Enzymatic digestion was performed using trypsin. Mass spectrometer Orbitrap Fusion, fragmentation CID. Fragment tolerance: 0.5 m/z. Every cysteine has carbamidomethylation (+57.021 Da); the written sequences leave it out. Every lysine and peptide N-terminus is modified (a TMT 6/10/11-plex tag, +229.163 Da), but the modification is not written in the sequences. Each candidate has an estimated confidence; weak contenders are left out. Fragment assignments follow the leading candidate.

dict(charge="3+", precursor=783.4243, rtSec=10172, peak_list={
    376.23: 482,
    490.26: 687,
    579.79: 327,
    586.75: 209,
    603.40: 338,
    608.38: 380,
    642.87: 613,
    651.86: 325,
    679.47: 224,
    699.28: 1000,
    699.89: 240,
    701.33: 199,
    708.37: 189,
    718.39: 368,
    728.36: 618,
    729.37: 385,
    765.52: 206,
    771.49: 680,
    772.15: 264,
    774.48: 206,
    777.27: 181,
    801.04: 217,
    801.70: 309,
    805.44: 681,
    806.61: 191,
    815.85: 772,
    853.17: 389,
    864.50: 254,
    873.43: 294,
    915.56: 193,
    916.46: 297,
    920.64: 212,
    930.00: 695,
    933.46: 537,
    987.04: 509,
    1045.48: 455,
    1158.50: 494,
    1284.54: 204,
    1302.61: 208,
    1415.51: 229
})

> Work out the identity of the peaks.
376.23 = y1, 490.26 = y2, 579.79 = b9++, 586.75 = y9-H2O++, 603.40 = y3, 608.38 = b10++, 642.87 = b11-H2O++, 651.86 = b11++, 699.28 = b12-H2O++, 701.33 = y4-NH3, 708.37 = b12++, 718.39 = y4, 772.15 = b13++, 805.44 = y5, 806.61 = y5 M+1, 815.85 = b14++, 864.50 = b15-H2O++, 873.43 = b15++, 915.56 = y6-H2O, 916.46 = y6-NH3, 930.00 = b16++, 933.46 = y6, 987.04 = b17++, 1045.48 = b8, 1158.50 = b9, 1284.54 = b11-H2O, 1302.61 = b11

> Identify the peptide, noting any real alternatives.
{"PGSQLDSMLGSLQSDLNK": "98%"}

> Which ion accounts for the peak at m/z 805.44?
The identity of the m/z 805.44 peak is y5: the last 5 residues (SDLNK), charge 1+.